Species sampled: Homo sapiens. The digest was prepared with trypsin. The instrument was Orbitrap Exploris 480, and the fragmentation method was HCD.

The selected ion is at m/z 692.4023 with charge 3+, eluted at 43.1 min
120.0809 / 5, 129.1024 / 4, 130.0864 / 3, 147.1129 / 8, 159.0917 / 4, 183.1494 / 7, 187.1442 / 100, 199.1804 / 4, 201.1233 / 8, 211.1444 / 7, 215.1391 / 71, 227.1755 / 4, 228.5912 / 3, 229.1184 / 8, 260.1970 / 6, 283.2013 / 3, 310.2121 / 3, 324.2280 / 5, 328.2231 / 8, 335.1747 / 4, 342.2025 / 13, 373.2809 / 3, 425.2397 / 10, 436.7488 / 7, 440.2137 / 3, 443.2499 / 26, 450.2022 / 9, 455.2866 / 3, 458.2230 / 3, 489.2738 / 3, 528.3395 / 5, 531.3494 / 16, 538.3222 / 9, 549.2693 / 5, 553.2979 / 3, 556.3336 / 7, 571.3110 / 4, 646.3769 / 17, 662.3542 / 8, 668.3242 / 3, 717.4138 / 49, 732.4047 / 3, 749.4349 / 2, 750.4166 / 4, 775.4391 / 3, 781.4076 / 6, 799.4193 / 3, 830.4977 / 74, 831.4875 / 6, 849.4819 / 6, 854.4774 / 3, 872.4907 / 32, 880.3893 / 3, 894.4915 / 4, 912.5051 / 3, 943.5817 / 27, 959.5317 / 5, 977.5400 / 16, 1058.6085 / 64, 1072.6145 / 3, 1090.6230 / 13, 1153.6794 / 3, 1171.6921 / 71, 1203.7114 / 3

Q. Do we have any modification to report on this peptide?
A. Yes, report deamidation on N16.

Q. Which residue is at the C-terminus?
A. Lysine, i.e. K.

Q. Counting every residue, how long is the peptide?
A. 19 residues long.

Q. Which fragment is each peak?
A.
147.1129	y1 +K
335.1747	y3 +GM
450.2022	y4 +N(+0.98)
549.2693	y5 +V
662.3542	y6 +L
775.4391	y7 +I
872.4907	y8 +P
436.7488	y8²⁺
229.1184	b2 +EV
342.2025	b3 +L
750.4166	b7
849.4819	b8 +V
977.5400	b9 +Q
489.2738	b9²⁺
1090.6230	b10 +L
1203.7114	b11 +I
129.1024	y1-H2O
130.0864	y1-NH3
732.4047	b7-H2O
959.5317	b9-H2O
1072.6145	b10-H2O
201.1233	a2
324.2280	int. LIP
538.3222	int. PILVN(+0.98)

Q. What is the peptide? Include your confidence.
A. EVLASHLVQLIPILVN(+0.98)GMK
Probability: 0.99

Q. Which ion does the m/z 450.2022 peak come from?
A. m/z 450.2022, ion y4, the last 4 residues (NGMK), charge 1+.

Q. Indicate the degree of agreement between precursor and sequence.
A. The calculated m/z is 692.4026, so the error is -0.5 ppm.

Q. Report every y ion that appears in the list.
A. y1, y3, y4, y5, y6, y7 and y8.

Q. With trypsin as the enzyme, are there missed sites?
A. Missed cleavages: none.